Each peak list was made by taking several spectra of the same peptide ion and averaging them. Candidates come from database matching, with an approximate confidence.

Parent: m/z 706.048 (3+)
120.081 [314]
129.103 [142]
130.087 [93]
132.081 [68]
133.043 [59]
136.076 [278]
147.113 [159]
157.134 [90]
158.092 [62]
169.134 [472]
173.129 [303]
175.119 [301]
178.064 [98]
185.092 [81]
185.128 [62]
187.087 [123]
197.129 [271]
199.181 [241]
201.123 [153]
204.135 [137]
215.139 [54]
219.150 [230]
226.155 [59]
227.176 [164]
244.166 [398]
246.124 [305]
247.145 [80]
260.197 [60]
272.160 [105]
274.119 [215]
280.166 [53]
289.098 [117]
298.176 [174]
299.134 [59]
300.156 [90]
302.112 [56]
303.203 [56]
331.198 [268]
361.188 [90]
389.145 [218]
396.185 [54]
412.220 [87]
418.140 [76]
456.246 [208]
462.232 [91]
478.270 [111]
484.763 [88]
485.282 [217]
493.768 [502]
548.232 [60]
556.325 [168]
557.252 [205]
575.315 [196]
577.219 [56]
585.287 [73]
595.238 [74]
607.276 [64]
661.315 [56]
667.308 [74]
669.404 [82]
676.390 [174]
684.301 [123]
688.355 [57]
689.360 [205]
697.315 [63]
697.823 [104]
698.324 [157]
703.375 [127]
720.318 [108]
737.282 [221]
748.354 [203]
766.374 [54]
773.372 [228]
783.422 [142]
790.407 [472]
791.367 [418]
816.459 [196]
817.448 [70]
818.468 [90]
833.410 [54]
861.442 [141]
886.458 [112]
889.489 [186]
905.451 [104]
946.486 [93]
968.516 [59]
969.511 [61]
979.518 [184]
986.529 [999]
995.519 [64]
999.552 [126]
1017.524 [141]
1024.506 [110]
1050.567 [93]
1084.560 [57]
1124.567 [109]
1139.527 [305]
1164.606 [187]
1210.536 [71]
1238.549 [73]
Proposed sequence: ILPVTSGDYAIPVTNGSGAVGK
How sure: 99%
Other contenders: none in contention
Mods: none; Chemical formula: C94H154N24O31; Monoisotopic mass: 2115.1212 Da; Protein's organism: Escherichia coli
Peak annotations:
129.103,y1-H2O
130.087,y1-NH3
136.076,imm Y
147.113,y1
199.181,a2
204.135,y2
227.176,b2
280.166,internal PVT-H2O
298.176,internal PVT
303.203,y3
412.220,internal PVTN
484.763,y11-H2O++
493.768,y11++
557.252,internal PVTSGD
575.315,y7
689.360,y8
783.422,b8
790.407,y9
946.486,b9
968.516,y11-H2O
969.511,y11-H2O 13C
986.529,y11
1017.524,b10

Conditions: The specimen is from Escherichia coli. Peptides were fragmented with HCD.